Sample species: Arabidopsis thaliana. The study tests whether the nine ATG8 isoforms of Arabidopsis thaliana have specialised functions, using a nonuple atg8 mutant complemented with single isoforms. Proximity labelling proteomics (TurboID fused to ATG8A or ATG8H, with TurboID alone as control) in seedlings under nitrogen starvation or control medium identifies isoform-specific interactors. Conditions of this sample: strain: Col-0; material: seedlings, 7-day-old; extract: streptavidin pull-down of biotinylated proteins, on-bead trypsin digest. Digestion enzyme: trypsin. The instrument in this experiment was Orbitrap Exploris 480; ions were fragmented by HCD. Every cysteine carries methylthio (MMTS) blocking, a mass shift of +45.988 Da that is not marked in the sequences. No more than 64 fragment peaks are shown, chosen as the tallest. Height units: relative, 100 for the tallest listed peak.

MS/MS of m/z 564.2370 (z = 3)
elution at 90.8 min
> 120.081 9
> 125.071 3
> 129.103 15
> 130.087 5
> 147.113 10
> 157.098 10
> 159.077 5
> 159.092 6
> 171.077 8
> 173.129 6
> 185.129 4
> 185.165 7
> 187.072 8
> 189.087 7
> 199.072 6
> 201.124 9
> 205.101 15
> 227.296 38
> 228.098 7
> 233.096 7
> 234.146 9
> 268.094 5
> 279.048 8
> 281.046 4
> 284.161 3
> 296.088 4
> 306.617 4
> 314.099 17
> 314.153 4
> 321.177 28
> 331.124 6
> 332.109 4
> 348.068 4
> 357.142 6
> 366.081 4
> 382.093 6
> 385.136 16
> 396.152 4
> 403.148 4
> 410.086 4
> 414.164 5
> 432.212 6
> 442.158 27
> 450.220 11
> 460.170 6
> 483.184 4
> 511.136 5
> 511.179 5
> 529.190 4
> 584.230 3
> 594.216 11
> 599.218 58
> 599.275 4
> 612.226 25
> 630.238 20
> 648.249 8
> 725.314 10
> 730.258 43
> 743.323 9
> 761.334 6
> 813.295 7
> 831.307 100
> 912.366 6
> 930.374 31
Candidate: ESDAGSTLVTMCESSK
Certainty: 0.99
Calculated mass: 1689.6896 Da
Mass error: -0.2 ppm
Bonds covered: 12 of 15
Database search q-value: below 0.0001
Peaks accounted for: 129.103 y1-H2O; 130.087 y1-NH3; 147.113 y1; 159.077 internal-DA-CO; 173.129 internal-VT-CO; 187.072 internal-DA; 189.087 a2; 199.072 b2-H2O; 201.124 internal-VT; 205.101 internal-TM-CO; 233.096 internal-TM; 234.146 y2; 279.048 internal-CE; 281.046 internal-MC; 314.099 b3-H2O; 321.177 y3; 331.124 internal-SDAG; 332.109 b3; 348.068 internal-CES-H2O; 366.081 internal-CES; 382.093 internal-TMC; 385.136 b4-H2O; 403.148 b4; 410.086 internal-MCE; 432.212 y4-H2O; 442.158 b5-H2O; 450.220 y4; 460.170 b5; 511.136 internal-TMCE; 529.190 b6-H2O; 599.218 y5; 630.238 b7-H2O; 648.249 b7; 730.258 y6; 743.323 b8-H2O; 761.334 b8; 813.295 y7-H2O; 831.307 y7; 912.366 y8-H2O; 930.374 y8